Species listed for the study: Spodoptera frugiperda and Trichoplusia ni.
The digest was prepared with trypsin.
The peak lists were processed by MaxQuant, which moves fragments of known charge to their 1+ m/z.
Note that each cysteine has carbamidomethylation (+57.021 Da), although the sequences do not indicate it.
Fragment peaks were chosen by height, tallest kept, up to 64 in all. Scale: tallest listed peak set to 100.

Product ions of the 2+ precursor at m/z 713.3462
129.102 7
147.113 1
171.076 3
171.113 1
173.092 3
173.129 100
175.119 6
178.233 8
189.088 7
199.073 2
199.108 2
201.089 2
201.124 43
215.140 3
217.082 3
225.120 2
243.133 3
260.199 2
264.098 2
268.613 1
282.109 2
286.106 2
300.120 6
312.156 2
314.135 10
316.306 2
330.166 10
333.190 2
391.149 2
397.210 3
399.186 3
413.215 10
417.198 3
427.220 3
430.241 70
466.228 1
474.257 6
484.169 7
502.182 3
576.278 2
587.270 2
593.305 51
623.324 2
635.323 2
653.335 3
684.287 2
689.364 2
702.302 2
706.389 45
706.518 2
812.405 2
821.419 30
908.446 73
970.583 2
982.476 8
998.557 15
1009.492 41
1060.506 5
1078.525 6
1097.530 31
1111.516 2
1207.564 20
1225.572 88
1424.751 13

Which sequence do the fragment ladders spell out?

A neutral mass of 1424.678 Da follows from the precursor at m/z 713.3462 with charge 2+.

y series | from C-terminus | start H2O + H+ (19.018):
y1 175.119: +156.101 = R
y3 333.190: +158.071 = perhaps A + S, or G + T (order unknown)
y4 430.241: +97.051 = P
y5 593.305: +163.064 = Y
y6 706.389: +113.084 = L/I
y7 821.419: +115.030 = D
y8 908.446: +87.027 = S
y9 1009.492: +101.046 = T
y11 1225.572: +216.080 = perhaps D + T, or E + S (order unknown)
Last y -> MH+ (whole peptide): 200.11 = perhaps L/I + S, or T + V (order unknown)

b ladder (N-terminus first), start = proton (1.007):
b2 201.124: +200.117 = perhaps L/I + S, or T + V (order unknown)
b3 330.166: +129.042 = E
b4 417.198: +87.032 = S

Partial sequence: [200.117]ESTSDLYP[158.071]R. L stands for leucine or isoleucine, which have the same mass.

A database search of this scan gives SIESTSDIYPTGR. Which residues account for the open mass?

Gap 200.117 -> SI (200.116)
Gap 158.071 -> TG (158.069)
The peptide's calculated mass is 1424.678 Da.

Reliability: high
Identified fragments:
a2 173.13
y11 1225.57
y8 908.45
y4 430.24
y5 593.31
y6 706.39
b2 201.12
y9 1009.49
y7 821.42
y11-H2O 1207.56
y4-NH3 413.22
b3 330.17
int ST 189.09
y10-H2O 1078.53
y1 175.12
b4-H2O 399.19
int IE-CO 215.14
int ES 217.08
b4 417.20
int IE 243.13
int ST-H2O 171.08
int STSD 391.15
b7-H2O 702.30
y5-NH3 576.28
b6-H2O 587.27
int ES-H2O 199.07
y3 333.19
int PT 199.11
b3-H2O 312.16
y6-NH3 689.36
int PT-CO 171.11